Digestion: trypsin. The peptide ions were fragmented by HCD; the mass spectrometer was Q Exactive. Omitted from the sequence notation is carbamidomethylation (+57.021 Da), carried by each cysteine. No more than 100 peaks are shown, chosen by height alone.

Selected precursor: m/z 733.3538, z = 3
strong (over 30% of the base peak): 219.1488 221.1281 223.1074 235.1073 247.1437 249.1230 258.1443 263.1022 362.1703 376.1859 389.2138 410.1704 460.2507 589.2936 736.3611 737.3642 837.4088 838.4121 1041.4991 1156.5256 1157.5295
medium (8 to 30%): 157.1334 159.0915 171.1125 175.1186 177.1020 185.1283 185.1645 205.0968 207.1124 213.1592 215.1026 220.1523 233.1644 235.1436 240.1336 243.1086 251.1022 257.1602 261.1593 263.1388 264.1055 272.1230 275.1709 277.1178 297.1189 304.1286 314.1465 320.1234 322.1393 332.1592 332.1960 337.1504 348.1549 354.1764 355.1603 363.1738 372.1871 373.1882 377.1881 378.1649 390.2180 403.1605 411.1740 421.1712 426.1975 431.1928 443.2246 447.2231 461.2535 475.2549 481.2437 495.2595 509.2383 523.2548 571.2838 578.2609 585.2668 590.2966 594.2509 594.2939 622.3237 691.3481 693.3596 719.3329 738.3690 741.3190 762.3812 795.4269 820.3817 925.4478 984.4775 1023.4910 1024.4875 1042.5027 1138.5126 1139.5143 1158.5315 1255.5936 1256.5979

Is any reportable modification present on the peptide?
Nope.

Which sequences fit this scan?
1) VFDFLASYVDGFTFEANQK | 0.99

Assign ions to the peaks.
157.1334 [internal LA-CO], 177.1020 [internal GF-CO], 185.1283 [internal LA], 205.0968 [internal GF], 215.1026 [internal VD], 219.1488 [a2], 220.1523 [a2 iso1], 221.1281 [internal FT-CO], 223.1074 [internal SY-CO], 233.1644 [internal FL-CO], 235.1073 [internal FD-CO], 235.1436 [internal YV-CO], 243.1086 [internal NQ], 247.1437 [b2], 249.1230 [internal FT], 251.1022 [internal SY], 257.1602 [y2-H2O], 258.1443 [y2-NH3], 261.1593 [internal FL], 263.1022 [internal FD], 263.1388 [internal YV], 264.1055 [internal FD iso1], 272.1230 [internal VDG], 275.1709 [y2], 277.1178 [internal FE], 304.1286 [internal ASY-H2O], 314.1465 [internal ANQ], 320.1234 [internal DGF], 322.1393 [internal ASY], 332.1960 [internal FLA], 348.1549 [internal FEA], 362.1703 [b3], 363.1738 [b3 iso1], 372.1871 [y3-NH3], 373.1882 [y3-NH3 iso1], 376.1859 [internal DFL], 377.1881 [internal DFL iso1], 378.1649 [internal YVD], 389.2138 [y3], 390.2180 [y3 iso1], 410.1704 [internal FDF], 411.1740 [internal FDF iso1], 421.1712 [internal DGFT], 443.2246 [y4-NH3], 447.2231 [internal DFLA], 460.2507 [y4], 461.2535 [y4 iso1], 481.2437 [a4], 509.2383 [b4], 523.2548 [internal FDFL], 571.2838 [y5-H2O], 589.2936 [y5], 590.2966 [y5 iso1], 622.3237 [b5], 693.3596 [b6], 719.3329 [y6-NH3], 736.3611 [y6], 737.3642 [y6 iso1], 738.3690 [y6 iso2], 762.3812 [b7-H2O], 820.3817 [y7-NH3], 837.4088 [y7], 838.4121 [y7 iso1], 925.4478 [b8-H2O], 984.4775 [y8], 1023.4910 [y9-H2O], 1024.4875 [y9-H2O iso1], 1041.4991 [y9], 1042.5027 [y9 iso1], 1138.5126 [y10-H2O], 1139.5143 [y10-H2O iso1], 1156.5256 [y10], 1157.5295 [y10 iso1], 1158.5315 [y10 iso2], 1255.5936 [y11], 1256.5979 [y11 iso1]